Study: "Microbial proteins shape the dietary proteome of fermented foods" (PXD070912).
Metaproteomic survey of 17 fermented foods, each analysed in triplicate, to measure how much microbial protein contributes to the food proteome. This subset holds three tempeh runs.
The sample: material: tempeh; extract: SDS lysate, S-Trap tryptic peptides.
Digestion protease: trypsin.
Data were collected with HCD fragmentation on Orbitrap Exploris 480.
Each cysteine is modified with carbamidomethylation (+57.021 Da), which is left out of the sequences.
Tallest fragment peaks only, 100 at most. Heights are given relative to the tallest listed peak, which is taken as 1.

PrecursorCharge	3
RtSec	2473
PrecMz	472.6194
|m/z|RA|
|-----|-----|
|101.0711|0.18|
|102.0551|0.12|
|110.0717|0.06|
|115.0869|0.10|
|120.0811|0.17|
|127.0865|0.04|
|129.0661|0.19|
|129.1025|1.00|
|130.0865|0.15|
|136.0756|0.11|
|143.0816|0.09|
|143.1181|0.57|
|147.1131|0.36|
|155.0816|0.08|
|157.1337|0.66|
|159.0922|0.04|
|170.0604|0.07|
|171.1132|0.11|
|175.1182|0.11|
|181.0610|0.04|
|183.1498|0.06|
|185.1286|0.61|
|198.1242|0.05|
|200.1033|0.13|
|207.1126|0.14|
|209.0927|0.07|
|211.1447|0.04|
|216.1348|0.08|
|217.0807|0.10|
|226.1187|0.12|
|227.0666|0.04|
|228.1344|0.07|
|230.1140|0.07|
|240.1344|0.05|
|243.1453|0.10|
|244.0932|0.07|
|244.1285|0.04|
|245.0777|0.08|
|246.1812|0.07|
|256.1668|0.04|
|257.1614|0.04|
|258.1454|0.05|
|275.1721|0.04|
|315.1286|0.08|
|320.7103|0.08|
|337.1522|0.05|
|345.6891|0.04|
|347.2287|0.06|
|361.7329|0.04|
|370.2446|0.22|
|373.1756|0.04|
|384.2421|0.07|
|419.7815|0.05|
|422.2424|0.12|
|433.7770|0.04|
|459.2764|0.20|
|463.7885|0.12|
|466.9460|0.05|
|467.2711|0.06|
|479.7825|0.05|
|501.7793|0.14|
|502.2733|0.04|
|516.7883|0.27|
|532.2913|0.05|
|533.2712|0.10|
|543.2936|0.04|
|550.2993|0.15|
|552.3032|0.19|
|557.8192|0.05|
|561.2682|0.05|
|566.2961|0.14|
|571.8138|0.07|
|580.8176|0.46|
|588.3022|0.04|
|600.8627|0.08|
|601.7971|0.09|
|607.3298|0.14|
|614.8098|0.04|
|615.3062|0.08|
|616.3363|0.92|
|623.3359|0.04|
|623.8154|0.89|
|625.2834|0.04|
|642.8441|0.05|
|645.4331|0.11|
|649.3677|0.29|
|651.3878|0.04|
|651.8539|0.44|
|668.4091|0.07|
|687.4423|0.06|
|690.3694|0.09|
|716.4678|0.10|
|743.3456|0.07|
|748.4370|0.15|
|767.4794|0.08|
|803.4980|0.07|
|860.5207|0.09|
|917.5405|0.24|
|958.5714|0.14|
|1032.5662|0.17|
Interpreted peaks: 147.1131 is y_1; 275.1721 is y_2; 422.2424 is y_3; 550.2993 is y_4; 649.3677 is y_5; 748.4370 is y_6; 958.5714 is y_8; 600.8627 is y_10++; 216.1348 is b_2; 668.4091 is b_6; 767.4794 is b_7; 384.2421 is b_7++; 433.7770 is b_8++; 129.1025 is y_1-H2O; 130.0865 is y_1-NH3; 257.1614 is y_2-H2O; 258.1454 is y_2-NH3; 532.2913 is y_4-H2O; 533.2712 is y_4-NH3; 198.1242 is b_2-H2O; 651.3878 is b_6-NH3; 466.9460 is precursor-NH3+++; 101.0711 is Imm-Q; 120.0811 is Imm-F
Top hit: SKNKPLVVQFQK, very strong, 99%
Chemical formula: C65H110N18O17 | Calculated mass: 1414.8296 Da | Matched intensity: 25% | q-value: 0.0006 | Measured neutral mass: 1414.836 Da